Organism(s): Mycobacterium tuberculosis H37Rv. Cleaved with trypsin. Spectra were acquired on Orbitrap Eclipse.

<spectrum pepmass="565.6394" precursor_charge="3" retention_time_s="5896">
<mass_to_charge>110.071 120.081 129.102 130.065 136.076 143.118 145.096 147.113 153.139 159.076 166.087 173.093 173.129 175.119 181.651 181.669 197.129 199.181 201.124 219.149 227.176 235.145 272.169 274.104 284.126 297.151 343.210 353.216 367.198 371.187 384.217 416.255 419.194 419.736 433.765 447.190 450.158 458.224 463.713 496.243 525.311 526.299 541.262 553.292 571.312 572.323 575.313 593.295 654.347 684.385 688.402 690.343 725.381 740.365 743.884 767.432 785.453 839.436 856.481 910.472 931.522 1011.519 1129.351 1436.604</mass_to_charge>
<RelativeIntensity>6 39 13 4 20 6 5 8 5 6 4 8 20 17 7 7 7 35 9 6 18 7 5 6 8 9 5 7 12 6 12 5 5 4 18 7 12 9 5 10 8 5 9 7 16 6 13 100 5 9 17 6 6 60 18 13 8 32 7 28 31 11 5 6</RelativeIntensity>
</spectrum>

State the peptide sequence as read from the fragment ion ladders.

The precursor appears at m/z 565.6394 with charge 3+; its neutral mass is 1693.896 Da.

y ions in order from the C-terminus, measured from water plus a proton (19.018):
y1 147.113: +128.095 = K
y3 367.198: +220.085 = possibly G + Y (order not shown)
y4 496.243: +129.045 = E
y5 593.295: +97.052 = P
y6 740.365: +147.070 = F
y7 839.436: +99.071 = V
y8 910.472: +71.036 = A
y9 1011.519: +101.047 = T
From the last y ion to the intact peptide (MH+): 683.38 = an open gap

With a proton (1.007) as the starting point, the b ladder from the N-terminus reads:
b2 227.176: +226.169 = a mass that would fit L/I + L/I
b ion 571.312: +344.136 = an open gap
b ion 785.453: +214.141 = possibly L/I + T (order not shown)
b ion 856.481: +71.028 = A

b 571.312 plus y 1011.519 differs from the neutral mass plus two protons by 113.08 = L/I

So far the sequence reads [gap 226.169][gap 344.136]LTAVFPE[gap 220.085]K, with masses in place of the unread parts. L = Leu or Ile.

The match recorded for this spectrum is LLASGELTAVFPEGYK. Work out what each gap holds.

The gap of 226.169 is LL, calculated 226.168.
The gap of 344.136 is ASGE, calculated 344.133.
The gap of 220.085 is GY, calculated 220.085.
Total: 1693.893 Da calculated, 1693.896 Da from the precursor.

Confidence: 0.99
Marked peaks: 147.113 y1 +K; 367.198 y3 +GY; 496.243 y4 +E; 593.295 y5 +P; 297.151 y5++; 740.365 y6 +F; 839.436 y7 +V; 910.472 y8 +A; 1011.519 y9 +T; 227.176 b2 +LL; 571.312 b6; 785.453 b8 +LT; 856.481 b9 +A; 129.102 y1-H2O; 690.343 y13-H2O++; 767.432 b8-H2O; 199.181 a2; 145.096 int(TA-CO); 159.076 int(AS); 173.093 int(TA); 274.104 int(SGE); 284.126 int(PEG); 447.190 int(PEGY); 120.081 immonium F; 136.076 immonium Y